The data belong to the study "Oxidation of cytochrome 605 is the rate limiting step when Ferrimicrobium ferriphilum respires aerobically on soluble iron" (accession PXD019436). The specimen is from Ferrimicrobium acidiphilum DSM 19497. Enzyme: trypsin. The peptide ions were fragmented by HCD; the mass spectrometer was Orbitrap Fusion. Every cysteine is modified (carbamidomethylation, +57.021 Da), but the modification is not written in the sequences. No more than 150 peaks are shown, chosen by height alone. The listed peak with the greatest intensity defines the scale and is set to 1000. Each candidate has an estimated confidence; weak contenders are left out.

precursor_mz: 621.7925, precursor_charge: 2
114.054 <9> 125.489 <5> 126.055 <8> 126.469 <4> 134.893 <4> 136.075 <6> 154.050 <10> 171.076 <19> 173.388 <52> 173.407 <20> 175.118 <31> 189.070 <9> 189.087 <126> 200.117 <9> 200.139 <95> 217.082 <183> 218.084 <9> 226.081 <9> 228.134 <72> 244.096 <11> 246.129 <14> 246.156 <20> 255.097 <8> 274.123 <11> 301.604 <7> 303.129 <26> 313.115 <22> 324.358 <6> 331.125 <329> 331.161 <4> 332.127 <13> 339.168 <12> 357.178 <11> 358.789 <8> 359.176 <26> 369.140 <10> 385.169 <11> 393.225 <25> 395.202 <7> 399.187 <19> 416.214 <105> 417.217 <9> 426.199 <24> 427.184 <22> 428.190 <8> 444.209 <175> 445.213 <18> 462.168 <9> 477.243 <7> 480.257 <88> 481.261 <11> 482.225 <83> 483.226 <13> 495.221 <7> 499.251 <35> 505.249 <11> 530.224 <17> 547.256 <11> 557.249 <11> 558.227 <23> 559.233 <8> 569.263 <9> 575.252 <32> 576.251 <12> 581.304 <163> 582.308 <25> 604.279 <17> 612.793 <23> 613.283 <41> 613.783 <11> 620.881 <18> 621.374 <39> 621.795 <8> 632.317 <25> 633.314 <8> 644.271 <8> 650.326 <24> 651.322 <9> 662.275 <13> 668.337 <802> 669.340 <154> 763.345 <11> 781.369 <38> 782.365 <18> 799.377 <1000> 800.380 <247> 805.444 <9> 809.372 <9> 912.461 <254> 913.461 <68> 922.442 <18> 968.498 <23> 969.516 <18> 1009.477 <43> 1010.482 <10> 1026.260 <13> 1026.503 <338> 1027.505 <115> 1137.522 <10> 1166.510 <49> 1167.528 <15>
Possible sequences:
1) SENLMSTSFAR [high]
Precursor mass error: -0.5 ppm
Share of listed intensity explained: 86%
Cleavages seen: 9 of 10
Source protein: Carbon monoxide dehydrogenase large chain (cutL2, A0A0D8FV27)
Residues: 293-303
Protein's organism: Ferrimicrobium acidiphilum
Peaks accounted for:
y1+	175.118
y2+	246.156
y3+	393.225
y4+	480.257
y5+	581.304
y6+	668.337
y7+	799.377
y8+	912.461
y9+	1026.503
b2+	217.082
b3+	331.125
b4+	444.209
b5+	575.252
b6+	662.275
y6-H2O+	650.326
y7-H2O+	781.369
y9-NH3+	1009.477
b3-H2O+	313.115
b4-H2O+	426.199
b4-NH3+	427.184
b5-NH3+	558.227
b6-H2O+	644.271
a2+	189.087
a3+	303.129
a4+	416.214
a5+	547.256
precursor-H2O++	612.793
precursor-NH3++	613.283
precursor++	621.795
NL-CO internal	200.139
NL internal	228.134
ENL-H2O internal	339.168
ENL internal	357.178
NLM internal	359.176
b2+ M+1	218.084
b3+ M+1	332.127
a4+ M+1	417.217
b4-NH3+ M+1	428.190
b4+ M+1	445.213
y4+ M+1	481.261
b5-NH3+ M+1	559.233
b5+ M+1	576.251
y5+ M+1	582.308
precursor-NH3++ M+1	613.783
y6+ M+1	669.340
y7-H2O+ M+1	782.365
y7+ M+1	800.380
y8+ M+1	913.461
y9-NH3+ M+1	1010.482
y9+ M+1	1027.505